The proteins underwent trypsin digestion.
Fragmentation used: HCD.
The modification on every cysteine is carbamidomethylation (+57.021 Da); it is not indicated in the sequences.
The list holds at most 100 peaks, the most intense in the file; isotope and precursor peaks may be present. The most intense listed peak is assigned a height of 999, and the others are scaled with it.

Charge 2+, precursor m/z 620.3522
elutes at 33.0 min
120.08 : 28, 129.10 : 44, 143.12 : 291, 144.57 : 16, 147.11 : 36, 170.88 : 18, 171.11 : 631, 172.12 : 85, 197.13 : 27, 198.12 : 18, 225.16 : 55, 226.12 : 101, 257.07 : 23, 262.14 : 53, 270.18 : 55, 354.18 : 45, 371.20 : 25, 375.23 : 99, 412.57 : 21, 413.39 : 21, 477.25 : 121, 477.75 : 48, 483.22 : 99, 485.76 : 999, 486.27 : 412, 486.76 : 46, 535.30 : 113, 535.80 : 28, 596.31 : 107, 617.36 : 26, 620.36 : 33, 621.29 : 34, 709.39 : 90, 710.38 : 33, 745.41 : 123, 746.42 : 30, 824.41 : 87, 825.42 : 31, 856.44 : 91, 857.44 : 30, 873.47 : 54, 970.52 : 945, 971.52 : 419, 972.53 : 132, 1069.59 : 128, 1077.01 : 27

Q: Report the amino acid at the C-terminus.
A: Lysine (K)

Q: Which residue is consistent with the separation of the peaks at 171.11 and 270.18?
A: Observed difference: 99.07. Matching residue: valine (V). Residue mass: 99.07.

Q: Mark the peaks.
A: y1-H2O+ (129.10), a2+ (143.12), y1+ (147.11), b2+ (171.11), b2+ iso1 (172.12), internal VP (197.13), internal PQ-CO (198.12), internal PQ (226.12), y2+ (262.14), b3+ (270.18), internal PQQ (354.18), internal QEL (371.20), y3+ (375.23), y8-NH3++ (477.25), y8-NH3++ iso1 (477.75), internal PQQE (483.22), y8++ (485.76), y8++ iso1 (486.27), y8++ iso2 (486.76), y9++ (535.30), y9++ iso1 (535.80), internal PQQEL (596.31), internal PQQELL (709.39), y6+ (745.41), y6+ iso1 (746.42), y7-NH3+ (856.44), y7-NH3+ iso1 (857.44), y7+ (873.47), y8+ (970.52), y8+ iso1 (971.52), y8+ iso2 (972.53), y9+ (1069.59)

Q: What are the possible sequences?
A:
#1 AVVPQQELLDK, very high